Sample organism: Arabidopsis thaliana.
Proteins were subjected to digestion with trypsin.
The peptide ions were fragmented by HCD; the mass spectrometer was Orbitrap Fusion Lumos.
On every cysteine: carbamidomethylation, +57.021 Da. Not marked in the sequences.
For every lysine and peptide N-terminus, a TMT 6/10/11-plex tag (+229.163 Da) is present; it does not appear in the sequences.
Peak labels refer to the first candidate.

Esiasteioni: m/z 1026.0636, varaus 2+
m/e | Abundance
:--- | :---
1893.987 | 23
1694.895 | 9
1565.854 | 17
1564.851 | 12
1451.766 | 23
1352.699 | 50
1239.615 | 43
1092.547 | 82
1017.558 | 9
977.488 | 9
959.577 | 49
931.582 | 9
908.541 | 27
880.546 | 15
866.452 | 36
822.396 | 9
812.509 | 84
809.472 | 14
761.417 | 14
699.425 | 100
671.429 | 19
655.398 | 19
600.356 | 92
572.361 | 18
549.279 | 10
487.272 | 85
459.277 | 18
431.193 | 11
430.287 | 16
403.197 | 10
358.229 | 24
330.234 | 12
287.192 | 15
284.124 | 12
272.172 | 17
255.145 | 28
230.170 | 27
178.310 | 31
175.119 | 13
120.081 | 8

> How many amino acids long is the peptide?
Its length is 17 residues.

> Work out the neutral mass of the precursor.
In daltons, 2050.113, from (m/z − 1.00728) × 2.

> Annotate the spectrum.
ion	m/z
Imm-F	120.081
y(1)	175.119
cleaved tag	230.170
y(2)-NH3	255.145
y(2)	272.172
PEG internal	284.124
b(1)	287.192
a(2)	330.234
b(2)	358.229
FPEG internal	431.193
a(3)	459.277
b(3)	487.272
y(5)	549.279
a(4)	572.361
b(4)	600.356
a(5)	671.429
b(5)	699.425
b(6)	812.509
y(8)	866.452
a(7)	931.582
b(7)	959.577
y(9)-H2O	977.488
precursor-NH3^2	1017.558
y(10)	1092.547
y(11)	1239.615
y(12)	1352.699
y(13)	1451.766
y(14)	1564.851
y(14) 13C	1565.854

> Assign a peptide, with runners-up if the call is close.
GAELVLFPEGFIGGYPR
Confidence: high
Could also be: none close

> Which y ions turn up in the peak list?
y1, y2, y5, y8, y10, y11, y12, y13 and y14.

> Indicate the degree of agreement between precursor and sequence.
Compared with the calculated m/z (1026.0618), the error amounts to +1.8 ppm.

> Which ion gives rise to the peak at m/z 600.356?
The m/z 600.356 peak is b(4), meaning the first 4 residues (GAEL), charge 1+.

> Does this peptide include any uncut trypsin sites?
None.